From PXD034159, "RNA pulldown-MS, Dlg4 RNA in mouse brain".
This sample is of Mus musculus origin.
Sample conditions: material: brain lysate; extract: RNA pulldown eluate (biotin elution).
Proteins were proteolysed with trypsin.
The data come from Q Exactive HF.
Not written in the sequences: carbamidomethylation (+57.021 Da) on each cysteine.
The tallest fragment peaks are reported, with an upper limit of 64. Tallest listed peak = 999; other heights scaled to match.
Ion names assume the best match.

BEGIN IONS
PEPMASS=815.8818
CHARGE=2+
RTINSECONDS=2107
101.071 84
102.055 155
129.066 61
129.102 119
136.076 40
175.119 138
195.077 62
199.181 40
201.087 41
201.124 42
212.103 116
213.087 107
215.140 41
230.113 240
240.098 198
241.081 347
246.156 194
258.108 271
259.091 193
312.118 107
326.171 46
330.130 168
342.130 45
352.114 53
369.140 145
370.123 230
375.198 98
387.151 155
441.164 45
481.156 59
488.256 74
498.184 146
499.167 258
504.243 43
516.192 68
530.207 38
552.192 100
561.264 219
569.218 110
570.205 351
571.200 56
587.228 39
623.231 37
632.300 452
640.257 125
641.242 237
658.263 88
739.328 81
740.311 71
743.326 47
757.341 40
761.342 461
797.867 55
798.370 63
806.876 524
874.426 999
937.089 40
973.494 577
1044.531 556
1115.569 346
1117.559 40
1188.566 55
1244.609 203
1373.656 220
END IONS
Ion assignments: 175.119 y1, 246.156 y2, 375.198 y3, 504.243 y4, 561.264 y5, 632.300 y6, 761.342 y7, 874.426 y8, 973.494 y9, 1044.531 y10, 1115.569 y11, 1244.609 y12, 1373.656 y13, 258.108 b2, 387.151 b3, 516.192 b4, 587.228 b5, 658.263 b6, 757.341 b7, 743.326 y7-18, 240.098 b2-18, 241.081 b2-17, 369.140 b3-18, 370.123 b3-17, 498.184 b4-18, 499.167 b4-17, 569.218 b5-18, 570.205 b5-17, 640.257 b6-18, 641.242 b6-17, 739.328 b7-18, 740.311 b7-17, 101.071 a1, 230.113 a2, 806.876 p-18^2, 129.066 int. AG, 201.087 int. EA, 259.091 int. EE, 312.118 int. EEA-18, 330.130 int. EEA, 102.055 immonium E
Matches:
#1 QEEEAAVLEAGEEAR - 0.99
Modified residues: none | Chemical formula: C66H107N19O29 | Calculated mass: 1629.7482 Da | Intensity explained: 87% | Bond coverage: 13 of 14 | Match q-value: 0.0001 | From protein: Myosin-14 (Myh14, Q6URW6) | Protein positions: 1401-1415 | Taxon: Mus musculus | Precursor neutral mass: 1629.749 Da